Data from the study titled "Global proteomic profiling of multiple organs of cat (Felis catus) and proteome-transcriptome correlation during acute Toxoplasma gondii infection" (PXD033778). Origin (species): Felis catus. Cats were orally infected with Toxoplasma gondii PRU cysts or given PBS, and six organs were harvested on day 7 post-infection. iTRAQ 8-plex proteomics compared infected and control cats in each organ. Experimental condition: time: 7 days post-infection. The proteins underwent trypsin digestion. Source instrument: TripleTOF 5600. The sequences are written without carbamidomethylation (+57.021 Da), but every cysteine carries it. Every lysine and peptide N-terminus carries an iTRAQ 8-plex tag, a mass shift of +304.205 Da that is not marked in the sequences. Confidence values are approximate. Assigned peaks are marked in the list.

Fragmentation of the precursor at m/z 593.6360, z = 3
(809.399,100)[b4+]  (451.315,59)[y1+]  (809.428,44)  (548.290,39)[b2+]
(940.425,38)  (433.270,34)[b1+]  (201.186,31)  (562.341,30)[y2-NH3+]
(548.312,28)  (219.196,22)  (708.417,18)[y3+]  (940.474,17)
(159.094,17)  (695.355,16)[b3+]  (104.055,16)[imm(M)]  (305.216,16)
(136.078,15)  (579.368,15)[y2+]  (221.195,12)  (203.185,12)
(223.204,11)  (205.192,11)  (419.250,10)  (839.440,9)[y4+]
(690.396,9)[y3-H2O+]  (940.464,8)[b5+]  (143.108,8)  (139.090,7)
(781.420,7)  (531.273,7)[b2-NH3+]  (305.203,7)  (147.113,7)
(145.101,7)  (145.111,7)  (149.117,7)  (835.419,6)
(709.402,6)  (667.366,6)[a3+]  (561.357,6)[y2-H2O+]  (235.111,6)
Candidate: QDFNMMEQK
ID confidence: 99%
Mods: only the fixed ones
Elemental formula: C62[13C]14H123N19[15N]2O23S2
Mass error: -5.1 ppm
Share of listed intensity explained: 51%
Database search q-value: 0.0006
Source protein: Class II aldolase/adducin N-terminal domain-containing protein (ADD1, A0ABI7ZVS1)
Residues: 47-55
Species: Felis catus
Observed mass: 1777.886 Da